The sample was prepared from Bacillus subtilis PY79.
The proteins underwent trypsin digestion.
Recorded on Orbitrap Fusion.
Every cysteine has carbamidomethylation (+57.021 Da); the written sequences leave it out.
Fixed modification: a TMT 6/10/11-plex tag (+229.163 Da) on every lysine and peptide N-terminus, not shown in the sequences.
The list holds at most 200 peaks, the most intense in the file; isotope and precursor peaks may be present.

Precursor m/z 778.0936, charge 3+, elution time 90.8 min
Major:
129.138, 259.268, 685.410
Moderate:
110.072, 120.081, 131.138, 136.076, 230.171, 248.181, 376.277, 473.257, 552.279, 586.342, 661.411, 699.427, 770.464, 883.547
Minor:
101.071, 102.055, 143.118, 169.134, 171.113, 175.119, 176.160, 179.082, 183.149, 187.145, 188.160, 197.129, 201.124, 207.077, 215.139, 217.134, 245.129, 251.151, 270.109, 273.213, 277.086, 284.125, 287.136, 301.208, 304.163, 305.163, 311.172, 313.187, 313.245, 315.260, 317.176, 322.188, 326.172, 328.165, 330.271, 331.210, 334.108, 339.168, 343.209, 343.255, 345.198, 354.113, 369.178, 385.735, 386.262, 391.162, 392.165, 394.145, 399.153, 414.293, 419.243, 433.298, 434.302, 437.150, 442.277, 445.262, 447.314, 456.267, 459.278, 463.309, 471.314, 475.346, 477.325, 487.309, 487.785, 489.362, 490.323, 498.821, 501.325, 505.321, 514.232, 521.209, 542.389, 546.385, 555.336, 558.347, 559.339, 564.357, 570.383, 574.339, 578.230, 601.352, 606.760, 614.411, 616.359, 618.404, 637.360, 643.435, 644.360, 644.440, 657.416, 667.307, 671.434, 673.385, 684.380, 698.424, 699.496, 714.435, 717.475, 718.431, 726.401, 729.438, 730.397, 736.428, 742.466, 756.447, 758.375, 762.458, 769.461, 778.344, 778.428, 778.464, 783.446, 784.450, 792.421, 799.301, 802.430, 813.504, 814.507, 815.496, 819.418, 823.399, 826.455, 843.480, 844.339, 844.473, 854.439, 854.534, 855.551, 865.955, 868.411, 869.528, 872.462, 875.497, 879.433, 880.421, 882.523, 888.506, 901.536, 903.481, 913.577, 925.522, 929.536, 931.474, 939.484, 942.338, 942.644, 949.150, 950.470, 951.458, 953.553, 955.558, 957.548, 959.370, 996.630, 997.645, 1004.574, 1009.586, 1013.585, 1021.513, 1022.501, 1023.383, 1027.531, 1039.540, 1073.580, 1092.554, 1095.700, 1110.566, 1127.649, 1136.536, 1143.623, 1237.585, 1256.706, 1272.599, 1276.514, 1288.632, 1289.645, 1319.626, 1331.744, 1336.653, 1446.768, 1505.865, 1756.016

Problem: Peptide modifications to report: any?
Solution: Yes, the peptide bears deamidation on N17.

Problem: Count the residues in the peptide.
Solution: Number of residues: 21.

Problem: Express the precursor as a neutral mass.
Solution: It is 2331.259 Da, since (m/z − 1.00728) × 3 gives that value.

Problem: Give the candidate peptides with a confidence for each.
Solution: {"ALGVEALIVTNAAGGVN(deam)TEFR": "near certain"}

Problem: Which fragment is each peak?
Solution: reporter (129.138), intact tag (230.171), reporter (131.138), b6 (770.464), b7 (883.547), b5 (699.427), y4 (552.279), imm F (120.081), y1 (175.119), y2 (322.188), b3 (471.314), y8 (880.421), y12 (1237.585), b4 (570.383), b8 (996.630), y5 (667.307), y11 (1136.536), y9 (951.458), imm E (102.055), y10 (1022.501), a6 (742.466), a7 (855.551), y13 (1336.653), internal TNA (287.136), b2 (414.293), b1 (301.208), a1 (273.213), y7 (823.399), b9 (1095.700), a4 (542.389), a5 (671.434), y13-17 (1319.626)